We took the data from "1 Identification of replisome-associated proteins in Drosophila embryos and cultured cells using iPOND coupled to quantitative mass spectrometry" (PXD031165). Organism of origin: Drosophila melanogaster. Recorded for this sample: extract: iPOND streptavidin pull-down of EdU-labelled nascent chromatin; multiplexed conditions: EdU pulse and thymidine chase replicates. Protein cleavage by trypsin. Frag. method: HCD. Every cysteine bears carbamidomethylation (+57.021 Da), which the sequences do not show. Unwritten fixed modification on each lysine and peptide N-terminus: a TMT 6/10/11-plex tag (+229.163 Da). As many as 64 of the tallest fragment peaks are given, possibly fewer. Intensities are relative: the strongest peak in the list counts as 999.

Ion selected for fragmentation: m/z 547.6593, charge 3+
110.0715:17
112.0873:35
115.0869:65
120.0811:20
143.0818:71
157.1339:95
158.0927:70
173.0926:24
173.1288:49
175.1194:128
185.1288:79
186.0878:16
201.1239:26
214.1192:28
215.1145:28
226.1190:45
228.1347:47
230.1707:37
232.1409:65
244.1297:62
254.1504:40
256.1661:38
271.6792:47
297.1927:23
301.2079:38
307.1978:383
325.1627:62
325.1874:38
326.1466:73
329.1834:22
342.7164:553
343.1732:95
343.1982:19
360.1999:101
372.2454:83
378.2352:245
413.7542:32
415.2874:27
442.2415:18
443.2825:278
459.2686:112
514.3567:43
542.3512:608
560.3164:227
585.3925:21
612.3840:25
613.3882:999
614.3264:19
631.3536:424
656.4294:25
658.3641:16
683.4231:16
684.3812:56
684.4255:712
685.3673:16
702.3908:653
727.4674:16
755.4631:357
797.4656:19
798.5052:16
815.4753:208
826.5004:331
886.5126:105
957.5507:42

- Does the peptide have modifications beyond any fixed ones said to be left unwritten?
  No, nothing to report.

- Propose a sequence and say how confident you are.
  AAAVAAAAIAATVQGR (99%)

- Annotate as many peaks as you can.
  175.1194: y1
232.1409: y2
360.1999: y3
459.2686: y4
560.3164: y5
631.3536: y6
702.3908: y7
815.4753: y8
886.5126: y9
957.5507: y10
301.2079: b1
372.2454: b2
443.2825: b3
542.3512: b4
613.3882: b5
684.4255: b6
755.4631: b7
826.5004: b8
158.0927: y1-NH3
215.1145: y2-NH3
343.1732: y3-NH3
442.2415: y4-NH3
614.3264: y6-NH3
684.3812: y7-H2O
685.3673: y7-NH3
797.4656: y8-H2O
415.2874: a3
514.3567: a4
585.3925: a5
656.4294: a6
727.4674: a7
798.5052: a8
115.0869: internal-AA-CO
143.0818: internal-AA
157.1339: internal-AI-CO
173.0926: internal-AT
173.1288: internal-TV-CO
185.1288: internal-AI
186.0878: internal-QG
201.1239: internal-TV
214.1192: internal-AAA
226.1190: internal-AAT-H2O
228.1347: internal-VQ
244.1297: internal-AAT
256.1661: internal-AAI
329.1834: internal-TVQ
343.1982: internal-AATV
112.0873: immonium R-NH3
230.1707: tag ion

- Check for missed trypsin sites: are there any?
  Missed cleavages: none.

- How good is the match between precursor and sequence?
  Expected m/z 547.6597; deviation -0.7 ppm.

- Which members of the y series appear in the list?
  y1, y2, y3, y4, y5, y6, y7, y8, y9 and y10.